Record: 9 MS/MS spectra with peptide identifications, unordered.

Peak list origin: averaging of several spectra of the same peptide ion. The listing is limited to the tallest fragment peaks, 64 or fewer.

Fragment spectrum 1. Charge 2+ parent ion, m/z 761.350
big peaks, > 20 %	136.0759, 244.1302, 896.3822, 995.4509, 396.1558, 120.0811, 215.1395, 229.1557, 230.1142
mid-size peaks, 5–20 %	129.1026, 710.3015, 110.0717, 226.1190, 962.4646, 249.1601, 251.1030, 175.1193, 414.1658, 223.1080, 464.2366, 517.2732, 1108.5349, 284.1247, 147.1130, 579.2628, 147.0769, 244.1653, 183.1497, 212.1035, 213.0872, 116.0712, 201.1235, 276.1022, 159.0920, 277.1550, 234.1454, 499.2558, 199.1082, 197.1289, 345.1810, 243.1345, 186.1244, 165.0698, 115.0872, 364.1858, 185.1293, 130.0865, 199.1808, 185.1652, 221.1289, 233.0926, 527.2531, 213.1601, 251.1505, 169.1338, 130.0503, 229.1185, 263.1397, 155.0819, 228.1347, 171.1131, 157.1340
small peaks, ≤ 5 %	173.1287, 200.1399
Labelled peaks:
y1-H2O: 129.10
y1-NH3: 130.09
imm Y: 136.08
y1: 147.11
imm W: 159.09
int IV-CO: 185.17
int IV: 213.16
a2: 223.11
b2-H2O: 233.09
y2: 234.15
int YI-CO: 249.16
b2: 251.10
int YI: 277.16
y3-H2O: 345.18
int SYI: 364.19
b3-H2O: 396.16
b3: 414.17
y4: 464.24
a4: 499.26
b4: 527.25
y5: 579.26
y6: 710.30
y7: 896.38
y8: 995.45
y9: 1108.53
Putative IDs: {"YSYIVWMDTESK": "almost certain"}
Bonds covered: 9 of 11
Source protein: Sigma-E factor regulatory protein RseB (rseB, P0AFX9)
Species: Escherichia coli

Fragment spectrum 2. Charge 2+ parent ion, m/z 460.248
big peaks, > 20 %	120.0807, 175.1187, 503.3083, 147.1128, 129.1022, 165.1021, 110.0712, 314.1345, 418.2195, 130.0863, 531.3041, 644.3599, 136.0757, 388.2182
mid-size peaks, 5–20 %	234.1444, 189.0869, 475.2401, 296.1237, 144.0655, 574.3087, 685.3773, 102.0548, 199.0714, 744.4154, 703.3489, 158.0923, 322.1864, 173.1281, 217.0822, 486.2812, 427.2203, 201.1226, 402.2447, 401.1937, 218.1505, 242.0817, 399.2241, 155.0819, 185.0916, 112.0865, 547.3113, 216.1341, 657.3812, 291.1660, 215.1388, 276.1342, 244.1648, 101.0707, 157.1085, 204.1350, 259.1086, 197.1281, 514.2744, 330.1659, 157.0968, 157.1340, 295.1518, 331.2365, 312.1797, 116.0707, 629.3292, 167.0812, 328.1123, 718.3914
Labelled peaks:
imm Q: 101.07
imm E: 102.05
imm F: 120.08
y1-H2O: 129.10
y1-NH3: 130.09
y1: 147.11
y2-NH3: 201.12
y2: 218.15
b2-NH3: 259.11
b2: 276.13
int PSE-H2O: 296.12
int PSE: 314.13
int SEI: 330.17
y3: 331.24
int PSEI: 427.22
y5: 547.31
y6: 644.36
Putative IDs: {"FQPSEIAK": "almost certain"}
Bonds covered: 5 of 7
Source protein: Peptidoglycan glycosyltransferase MrdB (mrdB, P0ABG7)
Species: Escherichia coli

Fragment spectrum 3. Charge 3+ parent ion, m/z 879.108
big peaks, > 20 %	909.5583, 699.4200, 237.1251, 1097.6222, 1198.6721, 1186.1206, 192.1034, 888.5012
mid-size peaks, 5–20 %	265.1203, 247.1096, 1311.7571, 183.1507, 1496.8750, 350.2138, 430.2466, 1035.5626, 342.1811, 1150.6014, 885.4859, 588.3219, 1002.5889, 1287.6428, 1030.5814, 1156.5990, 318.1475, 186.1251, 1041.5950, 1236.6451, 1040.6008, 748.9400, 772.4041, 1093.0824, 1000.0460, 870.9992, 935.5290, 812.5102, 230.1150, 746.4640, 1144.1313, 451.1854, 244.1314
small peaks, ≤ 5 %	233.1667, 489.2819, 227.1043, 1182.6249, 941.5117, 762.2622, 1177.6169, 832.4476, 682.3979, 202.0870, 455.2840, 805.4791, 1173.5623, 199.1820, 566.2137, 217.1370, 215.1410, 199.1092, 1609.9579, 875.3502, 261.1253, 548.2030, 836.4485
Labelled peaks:
int GK: 186.13
int NS: 202.09
int LT: 215.14
a2: 237.13
b2-H2O: 247.11
b2: 265.12
b3-H2O: 318.15
y6^2+: 350.21
int MIGK: 430.25
b4: 451.19
y8^2+: 455.28
y4: 489.28
b5-H2O: 548.20
b5: 566.21
y6-NH3: 682.40
y6: 699.42
y14^2+: 748.94
y15^2+: 805.48
y7: 812.51
y16^2+: 871.00
y8: 909.56
y17^2+: 935.53
y18^2+: 1000.05
y19^2+: 1035.56
y9: 1040.60
y9 isotope: 1041.60
y20^2+: 1093.08
y10: 1097.62
y21^2+: 1150.60
y22^2+: 1186.12
y11: 1198.67
y23^2+: 1236.65
y12: 1311.76
y14: 1496.88
y15: 1609.96
Putative IDs: {"YTADDAEEMIGKLTGMPIPLNSLR": "almost certain"}
Bonds covered: 18 of 23
Source protein: Outer-membrane lipoprotein LolB (lolB, P61320)
Species: Escherichia coli

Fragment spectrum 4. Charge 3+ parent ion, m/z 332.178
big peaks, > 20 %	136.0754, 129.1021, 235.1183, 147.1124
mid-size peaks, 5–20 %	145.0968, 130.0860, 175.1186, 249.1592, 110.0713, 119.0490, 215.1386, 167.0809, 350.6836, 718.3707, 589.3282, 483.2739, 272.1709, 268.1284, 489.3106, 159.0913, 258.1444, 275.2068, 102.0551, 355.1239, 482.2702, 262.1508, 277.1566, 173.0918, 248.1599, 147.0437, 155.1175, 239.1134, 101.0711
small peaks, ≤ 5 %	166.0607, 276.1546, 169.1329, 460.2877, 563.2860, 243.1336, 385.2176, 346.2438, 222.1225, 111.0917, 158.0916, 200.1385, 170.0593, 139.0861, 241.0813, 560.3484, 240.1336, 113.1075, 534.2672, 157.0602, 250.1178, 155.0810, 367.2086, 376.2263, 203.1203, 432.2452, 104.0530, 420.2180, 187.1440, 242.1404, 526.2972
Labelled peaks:
imm E: 102.06
y1-H2O: 129.10
y1-NH3: 130.09
imm Y: 136.08
y1: 147.11
a2: 249.16
y2: 275.21
b2: 277.16
y3: 346.24
y6-H2O^2+: 350.68
y4: 460.29
y5: 589.33
y6: 718.37
Putative IDs: {"YLEENAKK": "almost certain"}
Bonds covered: 6 of 7
Source protein: FKBP-type 22 kDa peptidyl-prolyl cis-trans isomerase (fklB, P0A9L3)
Species: Escherichia coli

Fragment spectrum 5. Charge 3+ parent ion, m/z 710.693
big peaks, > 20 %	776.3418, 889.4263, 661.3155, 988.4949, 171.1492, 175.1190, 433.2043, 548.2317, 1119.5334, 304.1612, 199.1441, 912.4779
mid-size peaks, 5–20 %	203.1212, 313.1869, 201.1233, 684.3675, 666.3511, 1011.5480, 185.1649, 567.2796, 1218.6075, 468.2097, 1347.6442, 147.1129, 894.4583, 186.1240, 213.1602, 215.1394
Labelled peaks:
a2: 171.15
y1: 175.12
int VL-CO: 185.16
b2: 199.14
int VL: 213.16
y2: 304.16
y3: 433.20
y4: 548.23
b6-H2O: 567.28
y5: 661.32
b7-H2O: 666.35
y6: 776.34
y7: 889.43
b9-H2O: 894.46
y8: 988.49
y9: 1119.53
y10: 1218.61
y11: 1347.64
Putative IDs: {"VVN(deam)VGDVVEVMVLDIDEER": "almost certain"}
Bonds covered: 12 of 18
Source protein: Small ribosomal subunit protein bS1 (rpsA, P0AG67)
Species: Escherichia coli

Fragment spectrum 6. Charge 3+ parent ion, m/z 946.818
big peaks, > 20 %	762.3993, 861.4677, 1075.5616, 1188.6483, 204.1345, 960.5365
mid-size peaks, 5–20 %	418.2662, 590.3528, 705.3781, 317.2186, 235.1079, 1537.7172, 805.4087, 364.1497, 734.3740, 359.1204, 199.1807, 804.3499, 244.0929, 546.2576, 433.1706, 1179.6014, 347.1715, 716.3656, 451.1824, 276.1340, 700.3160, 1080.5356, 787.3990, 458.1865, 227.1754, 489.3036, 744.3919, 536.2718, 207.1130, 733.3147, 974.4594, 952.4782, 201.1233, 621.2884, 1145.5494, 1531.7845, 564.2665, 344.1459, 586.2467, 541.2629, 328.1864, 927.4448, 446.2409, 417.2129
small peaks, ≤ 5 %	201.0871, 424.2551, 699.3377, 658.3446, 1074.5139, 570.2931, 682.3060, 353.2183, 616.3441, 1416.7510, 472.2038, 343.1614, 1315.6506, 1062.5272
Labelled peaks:
int IL-CO: 199.18
int AE: 201.09
y4-NH3^2+: 201.12
y2: 204.13
a2: 207.11
int IL: 227.18
b2: 235.11
int QD: 244.09
int FQ: 276.13
y3: 317.22
int LDV: 328.19
int VQD: 343.16
int DDI: 344.15
int AFQ: 347.17
int QDD: 359.12
b3: 364.15
y4: 418.27
b4-H2O: 433.17
int AFQV: 446.24
b4: 451.18
int VQDD: 458.19
int QDDI: 472.20
y5: 489.30
a5: 536.27
b5-H2O: 546.26
b5: 564.27
y6: 590.35
b6: 621.29
y7: 705.38
b7-H2O: 716.37
b7: 734.37
y8-H2O: 744.39
y8: 762.40
b8-H2O: 787.40
b8: 805.41
y9: 861.47
b9: 952.48
y10: 960.54
b10-H2O: 1062.53
y11: 1075.56
b10: 1080.54
b11: 1179.60
y12: 1188.65
y14: 1416.75
y15: 1531.78
b14: 1537.72
Putative IDs: {"YAESIGLAFQVQDDILDVVGDTATLGK": "almost certain"}
Bonds covered: 24 of 26
Source protein: Farnesyl diphosphate synthase (ispA, P22939)
Species: Escherichia coli

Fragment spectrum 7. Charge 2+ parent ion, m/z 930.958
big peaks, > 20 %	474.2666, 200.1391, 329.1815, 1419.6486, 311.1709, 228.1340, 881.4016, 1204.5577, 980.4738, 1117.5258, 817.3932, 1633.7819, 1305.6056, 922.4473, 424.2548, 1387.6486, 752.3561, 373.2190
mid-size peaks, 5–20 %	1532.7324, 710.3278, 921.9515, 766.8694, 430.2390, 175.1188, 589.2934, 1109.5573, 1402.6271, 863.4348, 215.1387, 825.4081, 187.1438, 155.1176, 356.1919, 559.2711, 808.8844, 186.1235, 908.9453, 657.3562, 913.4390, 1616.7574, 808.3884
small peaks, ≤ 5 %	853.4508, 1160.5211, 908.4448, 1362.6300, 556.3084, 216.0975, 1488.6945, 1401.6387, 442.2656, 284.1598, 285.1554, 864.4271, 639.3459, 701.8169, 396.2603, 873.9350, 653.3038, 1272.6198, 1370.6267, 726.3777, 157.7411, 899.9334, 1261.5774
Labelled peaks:
y1: 175.12
int IT-CO: 187.14
a2: 200.14
int IT: 215.14
int NT: 216.10
b2: 228.13
b3-H2O: 311.17
b3: 329.18
y3-NH3: 356.19
y3: 373.22
b4-H2O: 424.25
b4: 442.27
y4: 474.27
b5: 556.31
y9^2+: 559.27
y5: 589.29
b6-H2O: 639.35
y11^2+: 653.30
b6: 657.36
y12-NH3^2+: 701.82
y12^2+: 710.33
b7-H2O: 726.38
y6: 752.36
y13^2+: 766.87
y14-H2O^2+: 808.39
y14-NH3^2+: 808.88
y14^2+: 817.39
b8-H2O: 863.43
b8-NH3: 864.43
y15^2+: 873.94
y7: 881.40
p-H2O^2+: 921.95
p-NH3^2+: 922.45
y8: 980.47
b10: 1109.56
y9: 1117.53
y10: 1204.56
b11: 1272.62
y11: 1305.61
b12-NH3: 1370.63
b12: 1387.65
y12-H2O: 1401.64
y12-NH3: 1402.63
y12: 1419.65
b13: 1488.69
y13: 1532.73
y14-NH3: 1616.76
y14: 1633.78
Putative IDs: {"(cam)-GITINTSHVEYDTPTR": "almost certain"}
Bonds covered: 14 of 15

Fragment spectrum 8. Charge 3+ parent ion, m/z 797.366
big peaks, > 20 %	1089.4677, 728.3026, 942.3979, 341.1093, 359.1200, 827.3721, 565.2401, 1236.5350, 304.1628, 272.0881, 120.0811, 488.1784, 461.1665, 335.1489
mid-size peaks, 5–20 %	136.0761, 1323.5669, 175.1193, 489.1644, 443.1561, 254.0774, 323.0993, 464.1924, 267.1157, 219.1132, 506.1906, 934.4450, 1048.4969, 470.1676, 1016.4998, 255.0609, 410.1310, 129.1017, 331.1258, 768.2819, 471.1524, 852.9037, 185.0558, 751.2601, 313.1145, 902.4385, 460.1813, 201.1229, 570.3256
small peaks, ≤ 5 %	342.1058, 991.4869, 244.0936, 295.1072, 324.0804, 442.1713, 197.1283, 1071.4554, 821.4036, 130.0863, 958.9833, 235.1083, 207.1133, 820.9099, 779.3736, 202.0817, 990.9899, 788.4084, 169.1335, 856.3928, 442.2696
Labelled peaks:
imm F: 120.08
imm Y: 136.08
y1: 175.12
a2: 267.12
b2: 295.11
y2: 304.16
b3: 410.13
y12^2+: 779.37
y13-CH4SO^2+: 820.91
y13-CH4SO^2+ isotope: 821.40
y13^2+: 852.90
y6: 856.39
y14-CH4SO^2+: 902.44
y14^2+: 934.45
y15-CH4SO^2+: 958.98
y15^2+: 990.99
y15^2+ isotope: 991.49
y16-CH4SO^2+: 1016.50
y16^2+: 1048.50
Putative IDs: {"YMDLYFERYPGVLEYM(ox)ER": "highly likely"}
Bonds covered: 8 of 17
Source protein: DNA polymerase I (polA, P00582)
Species: Escherichia coli

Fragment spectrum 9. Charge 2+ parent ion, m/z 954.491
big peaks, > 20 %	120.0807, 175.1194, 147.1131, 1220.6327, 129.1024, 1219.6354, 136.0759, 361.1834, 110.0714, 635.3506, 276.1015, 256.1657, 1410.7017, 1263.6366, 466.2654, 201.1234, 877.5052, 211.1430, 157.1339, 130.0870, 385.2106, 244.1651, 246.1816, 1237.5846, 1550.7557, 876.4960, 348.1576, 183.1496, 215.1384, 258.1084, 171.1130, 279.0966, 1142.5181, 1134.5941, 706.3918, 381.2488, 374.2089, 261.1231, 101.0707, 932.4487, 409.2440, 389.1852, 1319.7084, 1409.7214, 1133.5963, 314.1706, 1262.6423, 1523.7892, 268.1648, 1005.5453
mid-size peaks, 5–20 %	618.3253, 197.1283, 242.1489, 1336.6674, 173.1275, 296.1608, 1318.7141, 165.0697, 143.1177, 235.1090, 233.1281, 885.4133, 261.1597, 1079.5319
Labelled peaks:
imm F: 120.08
imm Y: 136.08
y1: 175.12
int GLA: 242.15
b3: 256.17
int ALE-H2O: 296.16
int ALE: 314.17
int PYL: 374.21
b4: 385.21
y5-NH3: 618.33
y5: 635.35
y6: 706.39
y8: 876.50
y9: 1005.55
y10: 1134.59
y11: 1263.64
y12: 1410.70
y13: 1523.79
Putative IDs: {"AALELFEQ(deam)EGLAPYLSR": "almost certain"}
Bonds covered: 10 of 16
Source protein: Bifunctional ligase/repressor BirA (birA, P06709)
Species: Escherichia coli

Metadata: Sample species: Escherichia coli. These are HCD spectra.